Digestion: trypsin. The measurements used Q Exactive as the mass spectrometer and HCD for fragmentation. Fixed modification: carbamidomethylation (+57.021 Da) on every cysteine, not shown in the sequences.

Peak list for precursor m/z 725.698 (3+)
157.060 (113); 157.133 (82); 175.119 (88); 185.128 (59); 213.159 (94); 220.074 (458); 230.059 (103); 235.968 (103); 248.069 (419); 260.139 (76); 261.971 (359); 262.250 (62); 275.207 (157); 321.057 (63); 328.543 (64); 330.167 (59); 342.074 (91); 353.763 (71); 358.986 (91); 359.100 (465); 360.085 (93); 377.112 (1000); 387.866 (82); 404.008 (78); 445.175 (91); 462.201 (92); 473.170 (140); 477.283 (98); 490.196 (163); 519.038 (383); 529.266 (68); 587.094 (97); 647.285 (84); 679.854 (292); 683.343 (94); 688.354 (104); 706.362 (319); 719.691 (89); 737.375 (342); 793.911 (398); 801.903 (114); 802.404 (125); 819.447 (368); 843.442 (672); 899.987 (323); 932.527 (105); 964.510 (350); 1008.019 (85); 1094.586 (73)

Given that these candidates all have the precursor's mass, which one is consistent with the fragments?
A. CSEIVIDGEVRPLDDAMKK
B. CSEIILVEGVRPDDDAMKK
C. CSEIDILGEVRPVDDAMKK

Final answer: A, CSEIVIDGEVRPLDDAMKK.

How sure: very strong, 99%
Marked peaks: 275.207 y(2), 477.283 y(4), 679.854 y(12)²⁺, 737.375 y(13)²⁺, 793.911 y(14)²⁺, 843.442 y(15)²⁺, 899.987 y(16)²⁺, 964.510 y(17)²⁺, 1008.019 y(18)²⁺, 248.069 b(2), 377.112 b(3), 490.196 b(4), 802.404 y(7)-H2O, 230.059 b(2)-H2O, 359.100 b(3)-H2O, 220.074 a(2), 462.201 a(4), 719.691 precursor-H2O³⁺, 213.159 internal IV, 330.167 internal SEI